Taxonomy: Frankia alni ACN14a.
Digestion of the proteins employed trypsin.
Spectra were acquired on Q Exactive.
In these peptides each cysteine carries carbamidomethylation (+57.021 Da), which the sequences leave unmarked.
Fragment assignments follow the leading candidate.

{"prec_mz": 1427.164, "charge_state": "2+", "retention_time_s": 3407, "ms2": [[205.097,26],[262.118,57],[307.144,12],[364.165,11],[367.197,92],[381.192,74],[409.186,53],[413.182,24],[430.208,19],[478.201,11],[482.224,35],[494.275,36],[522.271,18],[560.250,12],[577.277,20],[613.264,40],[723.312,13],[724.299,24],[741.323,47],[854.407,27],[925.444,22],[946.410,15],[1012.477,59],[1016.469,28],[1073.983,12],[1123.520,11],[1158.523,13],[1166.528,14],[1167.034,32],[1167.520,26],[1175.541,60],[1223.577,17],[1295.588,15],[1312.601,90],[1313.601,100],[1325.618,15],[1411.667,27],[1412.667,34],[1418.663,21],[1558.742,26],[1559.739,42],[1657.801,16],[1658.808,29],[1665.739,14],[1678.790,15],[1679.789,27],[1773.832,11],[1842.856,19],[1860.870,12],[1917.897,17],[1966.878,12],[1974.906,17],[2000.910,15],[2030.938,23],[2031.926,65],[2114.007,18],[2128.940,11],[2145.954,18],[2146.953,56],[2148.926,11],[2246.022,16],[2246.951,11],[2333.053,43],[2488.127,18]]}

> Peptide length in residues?
The peptide has 27 residues.

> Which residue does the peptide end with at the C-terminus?
Lysine (K)

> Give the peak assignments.
205.10: b(2)
262.12: b(3)
367.20: y(3)
381.19: a(4)
409.19: b(4)
482.22: y(4)
494.28: a(5)
522.27: b(5)
613.26: y(5)
723.31: y(6)-H2O
724.30: y(6)-NH3
741.32: y(6)
854.41: y(7)
925.44: y(8)
1012.48: y(9)
1158.52: y(10)-NH3
1166.53: y(22)²⁺
1167.03: y(22)²⁺ 13C
1175.54: y(10)
1295.59: b(14)
1312.60: y(11)
1313.60: y(11) 13C
1411.67: y(12)
1412.67: y(12) 13C
1558.74: y(13)
1559.74: y(13) 13C
1657.80: y(14)
1658.81: y(14) 13C
1678.79: b(17)
1679.79: b(17) 13C
2030.94: y(19)
2128.94: y(20)-NH3
2145.95: y(20)

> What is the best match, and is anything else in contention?
GFGFISVDGGGSDVFVHYSAIQMDGYK (high, 99%)

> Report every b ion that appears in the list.
b2, b3, b4, b5, b14 and b17.

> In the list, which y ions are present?
y3, y4, y5, y6, y7, y8, y9, y10, y11, y12, y13, y14, y19, y20 and y22.